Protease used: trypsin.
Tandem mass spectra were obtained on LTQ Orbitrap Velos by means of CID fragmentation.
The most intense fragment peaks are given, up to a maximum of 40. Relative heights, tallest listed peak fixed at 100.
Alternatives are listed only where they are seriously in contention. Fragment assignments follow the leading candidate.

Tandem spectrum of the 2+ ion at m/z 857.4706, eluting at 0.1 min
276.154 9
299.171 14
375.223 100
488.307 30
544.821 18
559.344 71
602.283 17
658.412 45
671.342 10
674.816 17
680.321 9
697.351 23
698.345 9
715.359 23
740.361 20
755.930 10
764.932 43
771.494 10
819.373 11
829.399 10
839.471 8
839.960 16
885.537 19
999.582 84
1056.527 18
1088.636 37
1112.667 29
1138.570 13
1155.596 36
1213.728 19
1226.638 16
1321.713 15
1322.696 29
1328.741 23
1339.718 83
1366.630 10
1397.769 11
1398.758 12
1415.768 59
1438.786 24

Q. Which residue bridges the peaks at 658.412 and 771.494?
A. Spacing 113.082 -> leucine or isoleucine (L/I), residue mass 113.084.

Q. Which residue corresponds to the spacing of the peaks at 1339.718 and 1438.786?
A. Taking the difference yields 99.068, in agreement with valine (V), residue mass 99.068.

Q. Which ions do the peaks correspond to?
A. 276.154 y2 +Q[Deamidated]K, 375.223 y3 +V, 488.307 y4 +I, 559.344 y5 +A, 658.412 y6 +V, 771.494 y7 +I, 885.537 y8 +N, 999.582 y9 +N, 1112.667 y10 +I, 1328.741 y12 +DT, 1415.768 y13 +S, 764.932 y14^2+ +L, 299.171 b3 +NAL, 602.283 b6 +SDT, 715.359 b7 +I, 829.399 b8 +N, 1056.527 b10 +NI, 1155.596 b11 +V, 1226.638 b12 +A, 1339.718 b13 +I, 1438.786 b14 +V, 1397.769 y13-H2O, 1398.758 y13-NH3, 755.930 y14-H2O^2+, 697.351 b7-H2O, 1138.570 b11-NH3, 1321.713 b13-H2O, 1322.696 b13-NH3

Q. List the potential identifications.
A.
* NALSDTINNIVAIVQ[Deamidated]K (confidence 98%)

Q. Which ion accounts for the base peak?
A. Identity of m/z 375.223: y3 - the last 3 residues (VQK), charge 1+.

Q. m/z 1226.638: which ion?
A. m/z 1226.638 is due to b12, that is, the first 12 residues (NALSDTINNIVA), charge 1+.